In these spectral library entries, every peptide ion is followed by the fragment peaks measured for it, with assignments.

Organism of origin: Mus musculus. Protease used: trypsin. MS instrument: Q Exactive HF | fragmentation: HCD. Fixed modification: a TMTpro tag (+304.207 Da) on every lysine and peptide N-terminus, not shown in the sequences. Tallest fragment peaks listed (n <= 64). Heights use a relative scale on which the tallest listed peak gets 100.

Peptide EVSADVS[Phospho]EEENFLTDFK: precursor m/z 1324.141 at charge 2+
(120.08 9) = imm. F / (121.03 8) / (136.08 5) / (138.06 73) / (144.07 5) /
(155.08 4) / (167.08 7) / (168.07 21) / (175.12 9) / (185.09 4) /
(186.08 11) / (195.11 4) / (199.07 4) / (204.09 28) / (213.09 4) /
(226.12 6) / (227.10 6) / (230.17 26) / (232.18 6) / (233.18 14) /
(241.08 6) / (248.19 7) / (274.09 13) / (301.56 38) / (305.21 39) = whole tag /
(323.23 7) / (328.11 5) / (348.26 14) / (376.25 5) / (388.29 16) /
(404.28 4) / (406.26 30) = a1 / (418.30 7) / (433.26 5) / (434.26 100) = b1 /
(451.32 69) = y1 / (484.26 4) / (505.33 15) = a2 / (522.36 4) / (533.33 41) = b2 /
(548.37 12) / (562.35 5) / (592.36 4) = a3 / (597.39 6) / (598.39 69) = y2 /
(602.35 11) = b3-H2O / (620.36 36) = b3 / (663.40 5) = a4 / (673.39 10) = b4-H2O / (691.40 18) = b4 /
(713.42 27) = y3 / (729.27 10) / (788.41 6) / (806.42 80) = b5 / (814.46 28) = y4 /
(877.50 4) = a6 / (905.49 13) = b6 / (927.55 15) = y5 / (974.51 7) = b7-H3PO4 / (1074.62 7) = y6 /
(1103.55 6) = b8-H3PO4 / (1188.66 6) = y7 / (1475.68 6) = b11-H3PO4 / (1743.88 7) = y12-H3PO4
Probability: 0.99